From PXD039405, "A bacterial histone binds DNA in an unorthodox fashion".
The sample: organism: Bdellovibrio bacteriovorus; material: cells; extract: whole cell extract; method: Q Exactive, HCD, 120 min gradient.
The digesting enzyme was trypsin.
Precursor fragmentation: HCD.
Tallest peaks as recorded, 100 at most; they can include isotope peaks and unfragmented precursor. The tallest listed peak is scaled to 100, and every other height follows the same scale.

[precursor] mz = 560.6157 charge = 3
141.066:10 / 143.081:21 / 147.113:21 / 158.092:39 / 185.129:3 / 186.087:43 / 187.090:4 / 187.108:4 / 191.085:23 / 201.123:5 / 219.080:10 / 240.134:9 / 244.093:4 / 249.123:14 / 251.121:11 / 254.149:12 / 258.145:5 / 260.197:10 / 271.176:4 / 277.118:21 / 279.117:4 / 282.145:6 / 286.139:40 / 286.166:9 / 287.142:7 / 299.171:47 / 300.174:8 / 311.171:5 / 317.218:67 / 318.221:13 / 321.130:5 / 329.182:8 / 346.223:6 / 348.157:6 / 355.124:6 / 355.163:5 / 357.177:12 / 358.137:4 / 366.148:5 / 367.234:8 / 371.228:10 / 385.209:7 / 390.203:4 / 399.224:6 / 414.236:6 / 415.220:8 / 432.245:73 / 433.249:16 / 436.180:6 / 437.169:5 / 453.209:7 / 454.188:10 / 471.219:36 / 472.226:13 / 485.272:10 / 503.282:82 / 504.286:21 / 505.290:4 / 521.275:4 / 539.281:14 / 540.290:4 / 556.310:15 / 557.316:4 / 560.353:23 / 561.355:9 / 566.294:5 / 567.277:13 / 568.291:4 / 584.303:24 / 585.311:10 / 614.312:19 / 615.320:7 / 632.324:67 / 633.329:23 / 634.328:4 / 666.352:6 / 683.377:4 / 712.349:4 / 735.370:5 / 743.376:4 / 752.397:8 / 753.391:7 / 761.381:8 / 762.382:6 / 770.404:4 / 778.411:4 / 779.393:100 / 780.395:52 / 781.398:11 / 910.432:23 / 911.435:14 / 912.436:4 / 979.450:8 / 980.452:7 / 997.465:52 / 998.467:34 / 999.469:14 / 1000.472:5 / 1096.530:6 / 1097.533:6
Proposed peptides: {"NAIGDIVSMFEAN(deam)GLK": 0.99}
Mass error: +1.0 ppm
Share of listed intensity explained: 85%
Ions assigned: y1 at 147.113 | a2 at 158.092 | int. AI at 185.129 | b2 at 186.087 | b2 isotope at 187.090 | int. VS at 187.108 | int. SM-28 at 191.085 | int. SM at 219.080 | int. AN(deam)G at 244.093 | int. FE-28 at 249.123 | int. MF-28 at 251.121 | y2 at 260.197 | a3 at 271.176 | int. FE at 277.118 | int. MF at 279.117 | b3-17 at 282.145 | int. IGD at 286.139 | int. IGD isotope at 287.142 | b3 at 299.171 | b3 isotope at 300.174 | y3 at 317.218 | y3 isotope at 318.221 | int. FEA at 348.157 | int. AIGD at 357.177 | int. SMF at 366.148 | int. GDIV at 385.209 | y7(2+) at 390.203 | int. IGDI at 399.224 | y4-18 at 414.236 | y4-17 at 415.220 | y4 at 432.245 | y4 isotope at 433.249 | b5-18 at 453.209 | b5-17 at 454.188 | b5 at 471.219 | b5 isotope at 472.226 | y5 at 503.282 | y5 isotope at 504.286 | y5 2nd isotope at 505.290 | a6 at 556.310 | a6 isotope at 557.316 | b6-18 at 566.294 | b6-17 at 567.277 | b6 at 584.303 | b6 isotope at 585.311 | y6-18 at 614.312 | y6-18 isotope at 615.320 | y6 at 632.324 | y6 isotope at 633.329 | y6 2nd isotope at 634.328 | b7-17 at 666.352 | b7 at 683.377 | b8-18 at 752.397 | y7-18 at 761.381 | y7-18 isotope at 762.382 | b8 at 770.404 | y7 at 779.393 | y7 isotope at 780.395 | y7 2nd isotope at 781.398 | y8 at 910.432 | y8 isotope at 911.435 | y8 2nd isotope at 912.436 | y9-18 at 979.450 | y9-18 isotope at 980.452 | y9 at 997.465 | y9 isotope at 998.467 | y9 2nd isotope at 999.469 | y9 3rd isotope at 1000.472 | y10 at 1096.530 | y10 isotope at 1097.533